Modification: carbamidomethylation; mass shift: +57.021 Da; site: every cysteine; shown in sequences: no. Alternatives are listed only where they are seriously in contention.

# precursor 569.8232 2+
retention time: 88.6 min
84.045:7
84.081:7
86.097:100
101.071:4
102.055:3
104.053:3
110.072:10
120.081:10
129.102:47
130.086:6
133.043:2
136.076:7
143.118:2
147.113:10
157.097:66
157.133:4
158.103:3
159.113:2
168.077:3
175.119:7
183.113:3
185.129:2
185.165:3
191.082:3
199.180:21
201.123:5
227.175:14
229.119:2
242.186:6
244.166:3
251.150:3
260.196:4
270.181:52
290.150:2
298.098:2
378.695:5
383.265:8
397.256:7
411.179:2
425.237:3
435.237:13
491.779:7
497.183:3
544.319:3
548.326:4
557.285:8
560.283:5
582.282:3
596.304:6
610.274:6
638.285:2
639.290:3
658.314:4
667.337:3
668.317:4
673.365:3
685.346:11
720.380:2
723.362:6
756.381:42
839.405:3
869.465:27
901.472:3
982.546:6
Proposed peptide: [+43.0058]-LLLAQCHLK - 0.90
Elemental formula: C50H87N15O13S
Theoretical neutral mass: 1137.6328 Da
Precursor mass error: -0.9 ppm
Share of listed intensity explained: 81%
Backbone bonds with an ion: 8 of 8
Observed mass: 1137.632 Da
Peaks accounted for: 147.113 y1, 260.196 y2, 397.256 y3, 557.285 y4, 685.346 y5, 756.381 y6, 378.695 y6++, 869.465 y7, 435.237 y7++, 982.546 y8, 491.779 y8++, 157.097 b1, 270.181 b2, 383.265 b3, 130.086 y1-NH3, 668.317 y5-NH3, 129.102 a1, 242.186 a2, 157.133 int(LA-CO), 185.129 int(LA), 199.180 int(LL-CO), 227.175 int(LL), 251.150 int(HL), 298.098 int(CH), 411.179 int(CHL), 84.045 imm Q-NH3, 84.081 imm K-NH3, 86.097 imm L/I, 101.071 imm Q, 110.072 imm H, 133.043 imm C(cam), 158.103 b1 isotope

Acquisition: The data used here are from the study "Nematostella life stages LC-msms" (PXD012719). In terms of species, the sample is from Nematostella vectensis. Digestion protease: trypsin. Instrument: Q Exactive, HCD.